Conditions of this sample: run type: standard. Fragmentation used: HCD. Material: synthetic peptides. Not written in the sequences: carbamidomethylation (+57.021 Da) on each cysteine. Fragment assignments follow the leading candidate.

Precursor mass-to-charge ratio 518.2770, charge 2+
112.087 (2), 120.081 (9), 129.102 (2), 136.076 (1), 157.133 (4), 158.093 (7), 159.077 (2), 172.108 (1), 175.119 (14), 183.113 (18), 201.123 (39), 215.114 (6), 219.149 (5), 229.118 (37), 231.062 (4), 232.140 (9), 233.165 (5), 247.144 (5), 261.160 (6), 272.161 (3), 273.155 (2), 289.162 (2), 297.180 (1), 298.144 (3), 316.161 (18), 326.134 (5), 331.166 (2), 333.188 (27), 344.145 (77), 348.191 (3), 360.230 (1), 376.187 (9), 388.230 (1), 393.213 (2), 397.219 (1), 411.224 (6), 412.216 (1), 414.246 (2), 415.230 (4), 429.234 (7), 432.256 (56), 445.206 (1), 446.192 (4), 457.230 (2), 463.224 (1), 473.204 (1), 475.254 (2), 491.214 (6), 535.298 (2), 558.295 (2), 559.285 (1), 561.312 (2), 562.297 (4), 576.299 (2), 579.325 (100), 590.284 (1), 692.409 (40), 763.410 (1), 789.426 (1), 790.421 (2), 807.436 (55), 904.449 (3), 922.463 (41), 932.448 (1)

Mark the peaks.
175.12 [y1], 232.14 [y2], 333.19 [y3], 432.26 [y4], 579.33 [y5], 692.41 [y6], 807.44 [y7], 922.46 [y8], 229.12 [b2], 344.15 [b3], 457.23 [b4], 158.09 [y1-NH3], 215.11 [y2-NH3], 316.16 [y3-NH3], 414.25 [y4-H2O], 415.23 [y4-NH3], 561.31 [y5-H2O], 562.30 [y5-NH3], 789.43 [y7-H2O], 904.45 [y8-H2O], 326.13 [b3-H2O], 201.12 [a2], 429.23 [a4], 159.08 [int(TG)], 219.15 [int(FV-CO)], 231.06 [int(DD)], 233.17 [int(LF-CO)], 247.14 [int(FV)], 261.16 [int(LF)], 348.19 [int(FVT)], 360.23 [int(LFV)], 376.19 [int(DLF)], 475.25 [int(DLFV)], 491.21 [int(DDLF)], 112.09 [immonium R-NH3], 120.08 [immonium F]

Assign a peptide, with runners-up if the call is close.
LDDLFVTGR - firm, 99%

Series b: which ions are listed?
b2, b3 and b4.

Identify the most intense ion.
The peak at m/z 579.325 is y5: the last 5 residues (FVTGR), charge 1+.

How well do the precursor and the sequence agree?
By calculation the m/z is 518.2771, which means an error of -0.2 ppm.

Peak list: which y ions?
y1, y2, y3, y4, y5, y6, y7 and y8.